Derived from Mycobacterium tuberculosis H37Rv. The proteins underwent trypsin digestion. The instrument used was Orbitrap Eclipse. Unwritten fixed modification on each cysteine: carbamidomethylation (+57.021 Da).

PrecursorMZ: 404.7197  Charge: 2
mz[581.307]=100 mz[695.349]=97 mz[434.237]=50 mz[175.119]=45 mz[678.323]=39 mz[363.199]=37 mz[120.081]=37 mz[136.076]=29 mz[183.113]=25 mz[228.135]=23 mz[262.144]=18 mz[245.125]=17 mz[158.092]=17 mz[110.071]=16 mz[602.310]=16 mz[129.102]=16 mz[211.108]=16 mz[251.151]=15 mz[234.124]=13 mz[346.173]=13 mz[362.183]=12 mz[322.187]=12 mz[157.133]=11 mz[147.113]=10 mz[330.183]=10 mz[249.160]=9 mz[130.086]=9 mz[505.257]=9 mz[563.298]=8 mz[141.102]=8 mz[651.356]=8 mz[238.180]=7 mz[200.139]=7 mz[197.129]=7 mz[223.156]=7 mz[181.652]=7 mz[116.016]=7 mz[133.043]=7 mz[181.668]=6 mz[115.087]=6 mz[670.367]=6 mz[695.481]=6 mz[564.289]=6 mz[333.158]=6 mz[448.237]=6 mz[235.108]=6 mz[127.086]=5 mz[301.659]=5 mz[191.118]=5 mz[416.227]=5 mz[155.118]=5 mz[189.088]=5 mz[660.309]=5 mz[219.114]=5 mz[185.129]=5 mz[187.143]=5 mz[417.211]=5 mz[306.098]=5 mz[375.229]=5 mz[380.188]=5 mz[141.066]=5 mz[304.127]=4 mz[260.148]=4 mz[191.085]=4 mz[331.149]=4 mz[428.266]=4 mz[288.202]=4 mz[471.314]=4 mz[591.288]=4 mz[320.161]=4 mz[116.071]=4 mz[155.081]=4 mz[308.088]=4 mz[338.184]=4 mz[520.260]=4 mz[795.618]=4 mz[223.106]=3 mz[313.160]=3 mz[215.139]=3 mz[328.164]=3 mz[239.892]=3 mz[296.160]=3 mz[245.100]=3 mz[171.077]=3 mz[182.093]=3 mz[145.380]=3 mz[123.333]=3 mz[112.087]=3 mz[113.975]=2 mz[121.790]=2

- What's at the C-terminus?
  Arginine, symbol R.

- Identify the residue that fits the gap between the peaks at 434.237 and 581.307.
  The residue matching the gap of 147.070 is phenylalanine (F), residue mass 147.068.

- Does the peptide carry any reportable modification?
  No, none to report.

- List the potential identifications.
  INFATSR (99%)

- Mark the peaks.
  imm. R-NH3 = 112.087, imm. F = 120.081, y1-NH3 = 158.092, internal TS-H2O = 171.077, y1 = 175.119, internal TS = 189.088, internal FA-CO = 191.118, a2 = 200.139, b2-NH3 = 211.108, internal FA = 219.114, b2 = 228.135, y2-NH3 = 245.125, internal FAT = 320.161, internal NFA = 333.158, y3-NH3 = 346.173, y3 = 363.199, y4-H2O = 416.227, y4-NH3 = 417.211, y4 = 434.237, y5-H2O = 563.298, y5 = 581.307, y6-NH3 = 678.323, y6 = 695.349